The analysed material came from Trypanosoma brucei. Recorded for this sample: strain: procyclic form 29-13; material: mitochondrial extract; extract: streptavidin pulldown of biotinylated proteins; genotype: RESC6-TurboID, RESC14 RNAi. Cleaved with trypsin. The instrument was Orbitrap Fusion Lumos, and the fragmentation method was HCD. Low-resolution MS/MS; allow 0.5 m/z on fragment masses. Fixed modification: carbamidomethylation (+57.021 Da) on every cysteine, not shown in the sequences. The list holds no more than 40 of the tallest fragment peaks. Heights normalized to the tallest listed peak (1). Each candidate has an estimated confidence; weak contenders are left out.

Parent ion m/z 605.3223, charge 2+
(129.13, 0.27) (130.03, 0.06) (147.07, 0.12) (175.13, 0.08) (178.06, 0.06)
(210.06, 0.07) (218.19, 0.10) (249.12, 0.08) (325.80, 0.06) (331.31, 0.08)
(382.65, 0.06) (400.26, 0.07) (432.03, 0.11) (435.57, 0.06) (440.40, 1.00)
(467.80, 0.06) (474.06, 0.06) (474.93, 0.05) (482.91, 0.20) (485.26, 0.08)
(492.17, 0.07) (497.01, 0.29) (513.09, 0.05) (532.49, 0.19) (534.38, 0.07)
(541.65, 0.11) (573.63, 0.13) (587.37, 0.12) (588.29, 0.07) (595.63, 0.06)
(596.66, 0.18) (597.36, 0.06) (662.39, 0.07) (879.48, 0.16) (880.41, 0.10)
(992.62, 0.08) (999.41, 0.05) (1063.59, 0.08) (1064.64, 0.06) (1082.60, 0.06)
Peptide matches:
#1 LRDGAHNDLAK (confident)
Modifications: none
Precursor mass error: +3.2 ppm
Bonds covered: 4 of 10
Source protein: Protein kinase domain-containing protein (Tb10.6k15.1800, Q38AA0)
Protein positions: 508-518
Taxon: Trypanosoma brucei
Measured neutral mass: 1208.630 Da
Residues whose order the peaks leave open: L1-H6, N7-D8
Peak assignments:
y1-H2O	129.13
y1	147.07
y2	218.19
b6++	325.80
y3	331.31
b8++	440.40
a5	485.26
b9++	497.01
b10++	532.49
precursor-H2O++	596.66
b8	879.48
b8 isotope	880.41
b9	992.62
b10	1063.59
b10 isotope	1064.64